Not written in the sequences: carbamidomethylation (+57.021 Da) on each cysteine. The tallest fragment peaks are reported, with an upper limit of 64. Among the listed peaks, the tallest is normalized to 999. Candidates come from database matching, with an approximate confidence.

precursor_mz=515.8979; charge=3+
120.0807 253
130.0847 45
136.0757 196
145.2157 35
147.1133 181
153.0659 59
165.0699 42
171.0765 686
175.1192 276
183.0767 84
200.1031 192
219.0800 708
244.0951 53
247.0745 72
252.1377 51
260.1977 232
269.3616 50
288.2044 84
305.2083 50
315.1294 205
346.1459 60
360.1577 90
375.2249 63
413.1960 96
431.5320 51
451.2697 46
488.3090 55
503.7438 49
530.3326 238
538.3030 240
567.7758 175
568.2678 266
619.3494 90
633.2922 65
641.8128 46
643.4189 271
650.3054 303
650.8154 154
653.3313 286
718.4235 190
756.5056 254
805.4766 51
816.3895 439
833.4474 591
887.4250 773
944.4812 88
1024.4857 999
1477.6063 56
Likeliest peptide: DMFQHAYDSYLR 0.99
Formula: C69H96N18O21S
Monoisotopic mass: 1544.6718 Da
Intensity explained: 55%
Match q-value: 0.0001
From protein: alpha-1,2-Mannosidase (LOC113508487, A0A7E5X3X8)
Location: 39-50
Stretches of unproven order: D1-M2, F3-Q4
Peak annotations:
ion	m/z
y8+	1024.4857
y7+	887.4250
a2+	219.0800
y6+	816.3895
y10++	650.3054
y5+	653.3313
y1+	175.1192
y9-NH3++	568.2678
immonium F	120.0807
y4+	538.3030
immonium Y	136.0757
y9-H2O++	567.7758
internal FQH	413.1960
y2+	288.2044
b2+	247.0745
y8-H2O++	503.7438
y3+	451.2697

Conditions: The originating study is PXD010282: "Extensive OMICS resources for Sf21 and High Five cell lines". Species listed for the study: Spodoptera frugiperda and Trichoplusia ni. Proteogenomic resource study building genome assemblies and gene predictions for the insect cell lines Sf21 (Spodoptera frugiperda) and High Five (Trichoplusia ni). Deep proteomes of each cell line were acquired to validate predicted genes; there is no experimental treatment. Conditions of this sample: strain: High Five; material: cells; extract: tryptic peptides, high pH reversed-phase prefractionated; method: MaxQuant Andromeda peak list, HCD FTMS. The protease used was trypsin. Fragments with a clear isotope pattern were recalculated as singly charged ions.